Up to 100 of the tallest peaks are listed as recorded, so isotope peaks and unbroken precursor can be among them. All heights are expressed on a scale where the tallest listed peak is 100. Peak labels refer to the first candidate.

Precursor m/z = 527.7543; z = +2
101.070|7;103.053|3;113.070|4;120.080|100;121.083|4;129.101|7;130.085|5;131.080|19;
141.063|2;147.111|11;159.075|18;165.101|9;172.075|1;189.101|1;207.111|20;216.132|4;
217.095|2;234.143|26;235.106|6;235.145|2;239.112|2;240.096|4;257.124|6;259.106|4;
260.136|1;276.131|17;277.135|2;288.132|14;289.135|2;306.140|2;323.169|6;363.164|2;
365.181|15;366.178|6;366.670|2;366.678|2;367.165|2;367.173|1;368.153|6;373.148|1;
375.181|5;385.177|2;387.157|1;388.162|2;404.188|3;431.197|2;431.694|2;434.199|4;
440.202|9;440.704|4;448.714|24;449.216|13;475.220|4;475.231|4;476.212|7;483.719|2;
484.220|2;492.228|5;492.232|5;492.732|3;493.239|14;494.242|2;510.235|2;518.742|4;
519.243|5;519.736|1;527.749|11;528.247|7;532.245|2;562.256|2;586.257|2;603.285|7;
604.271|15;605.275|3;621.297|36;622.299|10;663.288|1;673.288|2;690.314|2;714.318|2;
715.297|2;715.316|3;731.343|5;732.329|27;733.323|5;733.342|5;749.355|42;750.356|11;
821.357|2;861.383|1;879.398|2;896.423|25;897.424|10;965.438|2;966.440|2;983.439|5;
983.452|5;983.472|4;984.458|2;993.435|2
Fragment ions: 147.11 -> y(1); 234.14 -> y(2); 365.18 -> y(3); 493.24 -> y(4); 621.30 -> y(5); 749.36 -> y(6); 375.18 -> y(6)²⁺; 896.42 -> y(7); 448.71 -> y(7)²⁺; 983.45 -> y(8); 492.23 -> y(8)²⁺; 159.08 -> b(2); 306.14 -> b(3); 434.20 -> b(4); 562.26 -> b(5); 690.31 -> b(6); 821.36 -> b(7); 129.10 -> y(1)-H2O; 130.09 -> y(1)-NH3; 216.13 -> y(2)-H2O; 475.23 -> y(4)-H2O; 476.21 -> y(4)-NH3; 603.29 -> y(5)-H2O; 604.27 -> y(5)-NH3; 731.34 -> y(6)-H2O; 732.33 -> y(6)-NH3; 366.18 -> y(6)-H2O²⁺; 366.67 -> y(6)-NH3²⁺; 879.40 -> y(7)-NH3; 440.20 -> y(7)-NH3²⁺; 965.44 -> y(8)-H2O; 483.72 -> y(8)-NH3²⁺; 141.06 -> b(2)-H2O; 288.13 -> b(3)-H2O; 673.29 -> b(6)-NH3; 131.08 -> a(2); 518.74 -> precursor-H2O²⁺; 527.75 -> precursor²⁺; 207.11 -> internal SF-CO; 217.10 -> internal SF-H2O; 235.11 -> internal SF; 257.12 -> internal QQ; 276.13 -> internal FQ; 363.16 -> internal SFQ; 385.18 -> internal QQQ; 388.16 -> internal QQM; 404.19 -> internal FQQ; 532.25 -> internal FQQQ; 101.07 -> Imm-Q; 120.08 -> Imm-F; 121.08 -> Imm-F iso1; 235.15 -> y(2) iso1; 277.14 -> internal FQ iso1; 289.14 -> b(3)-H2O iso1; 366.68 -> y(6)-H2O²⁺ iso1; 367.17 -> y(6)-NH3²⁺ iso1; 367.17 -> y(6)-H2O²⁺ iso2; 440.70 -> y(7)-NH3²⁺ iso1; 449.22 -> y(7)²⁺ iso1; 484.22 -> y(8)-NH3²⁺ iso1; 492.73 -> y(8)²⁺ iso1; 494.24 -> y(4) iso1; 519.24 -> precursor-H2O²⁺ iso1; 519.74 -> precursor-H2O²⁺ iso2; 528.25 -> precursor²⁺ iso1; 605.28 -> y(5)-NH3 iso1; 622.30 -> y(5) iso1; 733.32 -> y(6)-NH3 iso1; 733.34 -> y(6)-NH3 iso1; 750.36 -> y(6) iso1; 897.42 -> y(7) iso1; 966.44 -> y(8)-H2O iso1; 984.46 -> y(8) iso1
Potential peptides:
1. ASFQQQMSK (secure)
Modifications: none
Elemental formula: C44H71N13O15S
Monoisotopic mass: 1053.4913 Da
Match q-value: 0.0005
Measured neutral mass: 1053.494 Da
Residues the ladder does not order: none

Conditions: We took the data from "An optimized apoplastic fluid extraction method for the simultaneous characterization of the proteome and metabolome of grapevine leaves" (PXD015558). Source species: Vitis vinifera. Conditions of this sample: material: leaf apoplastic fluid; extract: apoplastic proteins, methanol/ammonium acetate precipitated, in-gel trypsin digest. The protein sample was treated with trypsin for digestion. Instrument of acquisition: TripleTOF 6600.